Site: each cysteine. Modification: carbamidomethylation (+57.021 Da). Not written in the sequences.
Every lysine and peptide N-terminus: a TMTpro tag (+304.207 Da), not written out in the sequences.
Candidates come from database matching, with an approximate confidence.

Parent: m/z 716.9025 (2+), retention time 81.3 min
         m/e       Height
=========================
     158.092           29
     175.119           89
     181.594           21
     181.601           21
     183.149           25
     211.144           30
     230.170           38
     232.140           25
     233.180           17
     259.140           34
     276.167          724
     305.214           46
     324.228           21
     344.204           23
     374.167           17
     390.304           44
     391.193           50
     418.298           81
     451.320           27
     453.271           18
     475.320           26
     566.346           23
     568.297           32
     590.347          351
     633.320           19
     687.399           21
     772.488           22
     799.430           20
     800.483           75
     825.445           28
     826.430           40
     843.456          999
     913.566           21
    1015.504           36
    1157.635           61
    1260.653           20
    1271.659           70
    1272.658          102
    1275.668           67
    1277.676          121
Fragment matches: 175.119 -> y1, 276.167 -> y2, 391.193 -> y3, 633.320 -> y5, 843.456 -> y7, 1015.504 -> y9, 418.298 -> b1, 475.320 -> b2, 590.347 -> b3, 687.399 -> b4, 800.483 -> b5, 913.566 -> b6, 1157.635 -> b8, 158.092 -> y1-NH3, 259.140 -> y2-NH3, 374.167 -> y3-NH3, 825.445 -> y7-H2O, 826.430 -> y7-NH3, 390.304 -> a1, 772.488 -> a5, 183.149 -> int PL-CO, 211.144 -> int PL, 324.228 -> int PLL, 453.271 -> int PLLE, 568.297 -> int PLLED, 305.214 -> intact tag
Peptide: LGDPLLEDTR
Assignment confidence: firm
Mods: only the fixed ones
Formula: C56[13C]7H106N14[15N]2O21
Theoretical neutral mass: 1431.7894 Da
Bonds covered: 9 of 9
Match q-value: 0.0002
Measured neutral mass: 1431.790 Da

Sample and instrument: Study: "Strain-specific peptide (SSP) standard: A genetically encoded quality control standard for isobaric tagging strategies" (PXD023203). Taxon: Mus musculus. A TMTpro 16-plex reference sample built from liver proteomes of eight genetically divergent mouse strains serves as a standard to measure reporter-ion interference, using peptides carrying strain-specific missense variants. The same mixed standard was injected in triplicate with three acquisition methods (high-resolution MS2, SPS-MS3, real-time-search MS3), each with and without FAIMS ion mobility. Conditions of this sample: material: liver; mixed channels: liver from 8 mouse strains (129S1/SvImJ, A/J, C57BL/6J, CAST/EiJ, NOD/ShiLtJ, NZO/HlLtJ, PWK/PhJ, WSB/EiJ). The digest was prepared with trypsin. The fragmentation method was HCD, and the measurements were made on Orbitrap Eclipse.